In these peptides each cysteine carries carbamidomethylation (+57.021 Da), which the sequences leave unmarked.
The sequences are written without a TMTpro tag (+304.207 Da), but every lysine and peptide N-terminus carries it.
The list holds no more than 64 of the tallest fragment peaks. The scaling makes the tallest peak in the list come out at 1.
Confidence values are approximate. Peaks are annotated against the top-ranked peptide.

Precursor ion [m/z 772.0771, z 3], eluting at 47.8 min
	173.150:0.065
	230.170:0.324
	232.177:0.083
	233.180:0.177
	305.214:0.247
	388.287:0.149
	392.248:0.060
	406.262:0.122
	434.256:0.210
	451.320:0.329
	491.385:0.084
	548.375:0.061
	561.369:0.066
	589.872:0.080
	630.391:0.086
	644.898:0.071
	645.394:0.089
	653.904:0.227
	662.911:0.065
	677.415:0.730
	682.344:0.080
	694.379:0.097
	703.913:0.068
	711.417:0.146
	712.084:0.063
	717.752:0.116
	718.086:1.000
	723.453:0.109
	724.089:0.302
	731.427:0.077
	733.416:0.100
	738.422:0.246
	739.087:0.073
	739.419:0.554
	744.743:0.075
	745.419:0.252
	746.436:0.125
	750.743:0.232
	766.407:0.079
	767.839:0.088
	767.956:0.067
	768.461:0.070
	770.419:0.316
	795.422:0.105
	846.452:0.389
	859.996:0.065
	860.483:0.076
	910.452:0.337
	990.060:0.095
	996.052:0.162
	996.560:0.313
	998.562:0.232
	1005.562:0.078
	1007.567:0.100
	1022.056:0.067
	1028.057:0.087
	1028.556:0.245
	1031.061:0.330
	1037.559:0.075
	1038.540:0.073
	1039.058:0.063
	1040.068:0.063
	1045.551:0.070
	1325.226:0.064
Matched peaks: 451.320 [y1], 677.415 [y3], 434.256 [b1], 682.344 [b3], 795.422 [b4], 910.452 [b5], 746.436 [y4-98], 589.872 [y5-98^2], 653.904 [y6-98^2], 694.379 [y6-17^2], 711.417 [y7-98^2], 767.956 [y8-98^2], 731.427 [b4-64], 846.452 [b5-64], 770.419 [b8-98^2], 406.262 [a1], 739.419 [prec-98^3], 750.743 [prec-64^3], 766.407 [prec-17^3], 305.214 [tag ion], 768.461 [y8-98^2 iso1]
Peptide call: EM[Oxidation]TLDQKS[Phospho]PEK - very high
PTMs: oxidation on M2 and phosphorylation on S8
Elemental formula: C78[13C]21H168N17[15N]6O34PS
Theoretical neutral mass: 2313.2109 Da
Precursor mass error: -0.6 ppm
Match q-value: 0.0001
Protein: Microtubule-associated protein 1A (Map1a, Q9QYR6)
Position in protein: 1573-1583
Protein's organism: Mus musculus
Order taken from the database: M2-T3, Q6-S8, P9-E10

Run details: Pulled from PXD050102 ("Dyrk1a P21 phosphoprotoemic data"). The sample analysed here came from Mus musculus. The study characterises knock-in mice carrying a human autism-linked Dyrk1a frameshift mutation (I48K) and tests whether early chronic lithium treatment rescues their phenotypes. Whole-brain phospho-proteomes were compared between wild-type and mutant mice, vehicle- or lithium-treated, at postnatal day 21. Only two fraction runs are deposited, so each run likely holds several conditions. Sample conditions: material: whole brain; time: postnatal day 21; extract: phosphopeptide immunoaffinity enrichment. Protease: trypsin. The instrument was Orbitrap Fusion, and the fragmentation method was HCD.